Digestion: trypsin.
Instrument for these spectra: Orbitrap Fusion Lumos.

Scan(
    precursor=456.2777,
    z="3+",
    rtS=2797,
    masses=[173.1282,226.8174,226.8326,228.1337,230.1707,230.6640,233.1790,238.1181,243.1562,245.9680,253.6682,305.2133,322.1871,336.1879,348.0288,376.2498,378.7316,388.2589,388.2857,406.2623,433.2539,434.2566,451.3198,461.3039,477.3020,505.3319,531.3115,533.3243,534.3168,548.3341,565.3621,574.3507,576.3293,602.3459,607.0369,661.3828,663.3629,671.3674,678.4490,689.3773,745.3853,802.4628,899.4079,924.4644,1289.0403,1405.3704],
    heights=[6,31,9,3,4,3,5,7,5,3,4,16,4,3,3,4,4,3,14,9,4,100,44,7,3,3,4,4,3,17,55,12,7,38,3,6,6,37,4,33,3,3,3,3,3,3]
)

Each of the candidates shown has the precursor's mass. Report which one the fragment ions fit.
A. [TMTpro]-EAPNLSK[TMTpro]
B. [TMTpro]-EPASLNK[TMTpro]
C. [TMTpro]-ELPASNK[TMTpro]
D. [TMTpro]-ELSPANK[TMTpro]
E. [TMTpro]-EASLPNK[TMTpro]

B, namely [TMTpro]-EPASLNK[TMTpro].

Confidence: high, 99%
Matched peaks:
434.2566: b1
565.3621: y2
451.3198: y1
602.3459: b3
671.3674: b4-H2O
689.3773: b4
548.3341: y2-NH3
305.2133: whole tag
574.3507: a3
406.2623: a1
661.3828: a4
531.3115: b2
678.4490: y3
228.1337: internal-LN
802.4628: b5